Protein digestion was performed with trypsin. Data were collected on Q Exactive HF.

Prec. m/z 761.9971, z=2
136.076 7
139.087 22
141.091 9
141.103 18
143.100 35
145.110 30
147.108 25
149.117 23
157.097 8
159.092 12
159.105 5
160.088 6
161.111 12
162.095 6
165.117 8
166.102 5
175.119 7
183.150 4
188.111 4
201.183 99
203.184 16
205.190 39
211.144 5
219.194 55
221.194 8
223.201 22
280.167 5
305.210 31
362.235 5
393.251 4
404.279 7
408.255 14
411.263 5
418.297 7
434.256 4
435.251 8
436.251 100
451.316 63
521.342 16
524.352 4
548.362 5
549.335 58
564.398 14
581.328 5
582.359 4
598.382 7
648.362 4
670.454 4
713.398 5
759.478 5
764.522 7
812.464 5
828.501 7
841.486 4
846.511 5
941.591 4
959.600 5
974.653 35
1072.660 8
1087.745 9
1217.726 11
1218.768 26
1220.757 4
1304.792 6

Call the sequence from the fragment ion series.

The precursor sits at m/z 761.9971 with charge 2+, so the neutral mass is 1521.980 Da.

From the C-terminus, the y series, with water plus one proton (19.018) as its origin:
y1 451.316: +432.298 = K(+304.21)
y2 564.398: +113.082 = L/I
y4 764.522: +200.124 = tentatively L/I + S, or T + V, order unknown
y6 974.653: +210.131 = tentatively L/I + P, order unknown
y7 1087.745: +113.092 = L/I
Remaining mass between the last y ion and MH+: 435.24 = M with the terminal +304.21

b ions read from the N-terminal end; the starting point is a proton (1.007):
b1 436.251: +435.244 = M with the terminal +304.21
b2 549.335: +113.084 = L/I
b4 759.478: +210.143 = tentatively L/I + P, order unknown
b5 846.511: +87.033 = S
b6 959.600: +113.089 = L/I
How far from the last b ion to MH+ minus water? 545.38 = tentatively K(+304.21) + L/I, order unknown

The steps fix (itraq8)-ML[210.143]SLLK(itraq8), where a mass stands for residues that they leave open. Read L as L or I.

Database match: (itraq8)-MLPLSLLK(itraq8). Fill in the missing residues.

The gap of 210.143 is PL, calculated 210.137.
The whole peptide comes to 1521.978 Da, against 1521.980 measured.

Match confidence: 95%
Fragment annotation:
intact tag	305.210
a1	408.255
b1	436.251
y1	451.316
a2	521.342
b2	549.335
y2	564.398
b4	759.478
y4	764.522
b5-H2O	828.501
b5	846.511
b6-H2O	941.591
b6	959.600
y6	974.653
b7	1072.660
y7	1087.745